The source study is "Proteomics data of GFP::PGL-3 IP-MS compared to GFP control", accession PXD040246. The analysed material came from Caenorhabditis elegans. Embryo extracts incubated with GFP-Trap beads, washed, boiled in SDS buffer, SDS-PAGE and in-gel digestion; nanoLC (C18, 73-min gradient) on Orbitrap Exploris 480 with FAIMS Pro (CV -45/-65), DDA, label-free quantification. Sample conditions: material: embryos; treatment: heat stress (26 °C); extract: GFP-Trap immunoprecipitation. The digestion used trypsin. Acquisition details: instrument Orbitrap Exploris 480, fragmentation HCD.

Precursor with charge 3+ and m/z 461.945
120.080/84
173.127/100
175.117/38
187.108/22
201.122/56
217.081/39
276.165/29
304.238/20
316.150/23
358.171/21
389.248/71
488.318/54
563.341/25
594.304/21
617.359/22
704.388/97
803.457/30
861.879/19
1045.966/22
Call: TVLGPLVSEVITR
Reliability: 0.99
Competing matches: none
PTMs: none
Molecular formula: C62H110N16O19
Bonds covered: 8 of 12
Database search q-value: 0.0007
Residues the ladder does not order: T1-V2, L3-L6
Ion assignments:
173.127,a2
704.388,y6
389.248,y3
201.122,b2
488.318,y4
217.081,int. SE
175.117,y1
803.457,y7
276.165,y2
316.150,int. VSE
187.108,int. VS
617.359,y5